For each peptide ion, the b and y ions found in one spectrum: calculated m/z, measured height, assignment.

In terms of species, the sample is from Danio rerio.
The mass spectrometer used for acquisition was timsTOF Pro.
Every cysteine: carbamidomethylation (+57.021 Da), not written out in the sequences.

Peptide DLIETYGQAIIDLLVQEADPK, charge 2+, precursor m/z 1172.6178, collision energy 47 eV
229.118 | 83 (b2),
244.166 | 77 (y2),
342.202 | 65 (b3),
359.193 | 98 (y3),
430.230 | 85 (y4),
471.245 | 79 (b4),
559.272 | 71 (y5),
572.293 | 69 (b5),
687.331 | 54 (y6),
735.356 | 81 (b6),
786.399 | 23 (y7),
792.377 | 100 (b7),
899.483 | 17 (y8),
920.436 | 42 (b8),
991.473 | 17 (b9),
1012.567 | 65 (y9),
1104.557 | 46 (b10),
1127.594 | 67 (y10),
1217.641 | 19 (b11),
1240.678 | 52 (y11),
1353.762 | 42 (y12)

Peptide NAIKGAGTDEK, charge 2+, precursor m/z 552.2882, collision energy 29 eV
276.155 | 93 (y2),
299.171 | 100 (b3),
391.182 | 81 (y3),
427.266 | 71 (b4),
484.288 | 16 (b5),
492.230 | 36 (y4),
549.251 | 67 (y5),
555.325 | 17 (b6),
620.289 | 59 (y6),
677.310 | 90 (y7),
713.394 | 40 (b8),
805.405 | 91 (y8),
828.421 | 16 (b9),
918.489 | 62 (y9),
957.464 | 60 (b10),
989.526 | 50 (y10)

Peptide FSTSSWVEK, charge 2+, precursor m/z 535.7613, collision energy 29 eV
235.108 | 56 (b2),
276.155 | 44 (y2),
375.224 | 91 (y3),
561.303 | 94 (y4),
648.335 | 45 (y5),
735.367 | 40 (y6),
836.415 | 83 (y7),
923.447 | 100 (y8)

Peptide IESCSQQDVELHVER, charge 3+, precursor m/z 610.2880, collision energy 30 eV
243.134 | 44 (b2),
270.648 | 56 (y4++),
304.162 | 51 (y2),
327.190 | 73 (y5++),
330.166 | 21 (b3),
391.711 | 62 (y6++),
403.230 | 22 (y3),
441.246 | 56 (y7++),
490.197 | 37 (b4),
498.759 | 31 (y8++),
540.289 | 100 (y4),
562.788 | 56 (y9++),
626.818 | 65 (y10++),
653.373 | 36 (y5),
670.334 | 19 (y11++),
705.287 | 9 (b6),
750.349 | 42 (y12++),
763.351 | 9 (b13++),
782.416 | 56 (y6),
793.865 | 31 (y13++),
833.346 | 20 (b7),
858.386 | 80 (y14++),
881.484 | 48 (y7),
948.373 | 23 (b8),
996.511 | 24 (y8),
1047.441 | 23 (b9),
1124.569 | 19 (y9),
1252.628 | 32 (y10),
1339.660 | 37 (y11)

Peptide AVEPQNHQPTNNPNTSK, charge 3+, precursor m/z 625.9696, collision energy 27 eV
234.145 | 41 (y2),
335.193 | 22 (y3),
449.235 | 33 (y4),
486.741 | 38 (y9++),
546.288 | 37 (y5),
660.331 | 27 (y6),
676.321 | 31 (y12++),
774.374 | 16 (y7),
788.877 | 100 (y14++),
853.398 | 42 (y15++),
972.474 | 9 (y9),
1100.533 | 9 (y10)

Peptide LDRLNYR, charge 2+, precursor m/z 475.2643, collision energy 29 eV
229.118 | 7 (b2),
338.182 | 33 (y2),
385.219 | 35 (b3),
452.225 | 47 (y3),
498.303 | 14 (b4),
565.309 | 100 (y4),
612.346 | 72 (b5),
721.410 | 1 (y5),
775.410 | 25 (b6),
836.437 | 7 (y6)

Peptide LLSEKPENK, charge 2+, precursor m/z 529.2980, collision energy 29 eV
227.175 | 18 (b2),
261.156 | 15 (y2),
314.207 | 14 (b3),
390.198 | 8 (y3),
443.250 | 7 (b4),
487.251 | 45 (y4),
571.345 | 7 (b5),
615.346 | 29 (y5),
744.389 | 14 (y6),
797.440 | 10 (b7),
831.421 | 100 (y7),
911.483 | 15 (b8),
944.505 | 28 (y8)

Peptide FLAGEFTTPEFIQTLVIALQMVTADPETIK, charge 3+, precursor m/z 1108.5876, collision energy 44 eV
260.197 | 8 (y2),
261.160 | 10 (b2),
332.197 | 14 (b3),
361.245 | 28 (y3),
389.218 | 10 (b4),
437.729 | 6 (y8++),
487.264 | 2 (y9++),
490.287 | 3 (y4),
518.261 | 3 (b5),
587.340 | 78 (y5),
616.813 | 19 (y11++),
665.329 | 11 (b6),
673.355 | 4 (y12++),
702.367 | 100 (y6),
708.874 | 8 (y13++),
765.416 | 18 (y14++),
766.377 | 7 (b7),
773.404 | 63 (y7),
814.950 | 4 (y15++),
867.425 | 33 (b8),
874.452 | 50 (y8),
964.477 | 3 (b9),
973.520 | 8 (y9),
986.045 | 4 (y18++),
1042.587 | 7 (y19++),
1093.520 | 4 (b10),
1104.561 | 37 (y10),
1229.169 | 7 (y22++),
1232.619 | 7 (y11),
1240.589 | 1 (b11),
1279.693 | 2 (y23++),
1330.217 | 5 (y24++),
1345.703 | 11 (y12),
1353.672 | 3 (b12),
1403.751 | 2 (y25++),
1416.740 | 4 (y13),
1481.731 | 3 (b13),
1529.824 | 5 (y14),
1582.779 | 3 (b14),
1628.893 | 3 (y15)

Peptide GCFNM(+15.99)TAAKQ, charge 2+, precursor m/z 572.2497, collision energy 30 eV
275.171 | 69 (y2),
346.208 | 90 (y3),
417.246 | 72 (y4),
518.293 | 69 (y5),
626.206 | 59 (b5),
665.329 | 33 (y6),
727.254 | 38 (b6),
779.372 | 76 (y7),
869.328 | 95 (b8),
926.440 | 100 (y8),
997.423 | 40 (b9)

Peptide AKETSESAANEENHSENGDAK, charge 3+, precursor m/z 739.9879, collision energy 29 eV
218.150 | 17 (y2),
329.182 | 24 (b3),
333.177 | 7 (y3),
429.191 | 29 (y8++),
430.230 | 31 (b4),
486.212 | 54 (y9++),
517.262 | 33 (b5),
550.734 | 50 (y10++),
559.752 | 7 (b11++),
615.255 | 50 (y11++),
646.304 | 15 (b6),
672.277 | 19 (y12++),
707.795 | 7 (y13++),
720.316 | 11 (y7),
733.336 | 31 (b7),
743.314 | 7 (y14++),
749.824 | 23 (b14++),
786.830 | 40 (y15++),
793.340 | 18 (b15++),
804.373 | 9 (b8),
851.351 | 31 (y16++),
857.375 | 9 (y8),
894.867 | 35 (y17++),
945.391 | 100 (y18++),
971.418 | 47 (y9),
1000.907 | 33 (b19++),
1009.912 | 41 (y19++),
1100.460 | 16 (y10),
1118.496 | 18 (b11)

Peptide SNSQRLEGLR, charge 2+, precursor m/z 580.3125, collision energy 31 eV
288.203 | 59 (y2),
345.224 | 100 (y3),
417.173 | 13 (b4),
474.267 | 40 (y4),
587.351 | 65 (y5),
815.401 | 12 (b7),
872.422 | 12 (b8),
958.543 | 45 (y8),
985.506 | 35 (b9)